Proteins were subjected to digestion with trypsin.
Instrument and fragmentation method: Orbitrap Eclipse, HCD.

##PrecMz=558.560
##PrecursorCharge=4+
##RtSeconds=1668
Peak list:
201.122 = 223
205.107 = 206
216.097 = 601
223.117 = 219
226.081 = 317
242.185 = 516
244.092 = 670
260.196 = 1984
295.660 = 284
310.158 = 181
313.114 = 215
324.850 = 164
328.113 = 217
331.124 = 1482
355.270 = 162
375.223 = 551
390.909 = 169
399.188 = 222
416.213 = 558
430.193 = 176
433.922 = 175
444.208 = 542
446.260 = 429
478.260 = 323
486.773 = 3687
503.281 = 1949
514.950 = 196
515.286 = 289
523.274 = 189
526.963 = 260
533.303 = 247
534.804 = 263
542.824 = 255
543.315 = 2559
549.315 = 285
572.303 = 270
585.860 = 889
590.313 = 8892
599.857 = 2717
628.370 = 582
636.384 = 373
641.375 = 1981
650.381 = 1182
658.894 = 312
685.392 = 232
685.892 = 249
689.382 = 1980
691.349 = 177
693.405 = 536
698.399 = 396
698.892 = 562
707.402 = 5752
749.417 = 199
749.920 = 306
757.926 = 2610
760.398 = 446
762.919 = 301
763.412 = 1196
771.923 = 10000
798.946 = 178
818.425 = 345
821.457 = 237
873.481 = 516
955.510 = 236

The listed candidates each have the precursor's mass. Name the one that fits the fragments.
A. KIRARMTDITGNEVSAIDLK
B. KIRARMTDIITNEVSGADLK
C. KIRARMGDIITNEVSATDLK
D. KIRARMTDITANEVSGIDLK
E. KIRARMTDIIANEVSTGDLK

(B)

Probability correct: 0.99
Peak annotations:
| m/z | ion |
|---|---|
| 771.92 | b13++ |
| 590.31 | y6 |
| 707.40 | b12++ |
| 486.77 | b8++ |
| 599.86 | b10++ |
| 543.32 | b9++ |
| 260.20 | y2 |
| 641.38 | b11-H2O++ |
| 689.38 | y7 |
| 503.28 | y5 |
| 331.12 | int(SGAD) |
| 763.41 | b13-NH3++ |
| 650.38 | b11++ |
| 244.09 | int(NE) |
| 216.10 | int(TN) |
| 698.89 | b12-NH3++ |
| 375.22 | y3 |
| 444.21 | int(TNEV) |
| 242.19 | b2 |
| 446.26 | y4 |
| 698.40 | b12-H2O++ |
| 818.43 | y8 |
| 478.26 | b8-NH3++ |
| 226.08 | int(NE-H2O) |
| 762.92 | b13-H2O++ |
| 515.29 | int(RARM) |
| 295.66 | y6++ |
| 572.30 | y6-H2O |
| 534.80 | b9-NH3++ |
| 821.46 | b14++ |
| 955.51 | b8-NH3 |
| 514.95 | b13+++ |
| 430.19 | int(NEVS) |
| 433.92 | b11+++ |
| 324.85 | b8+++ |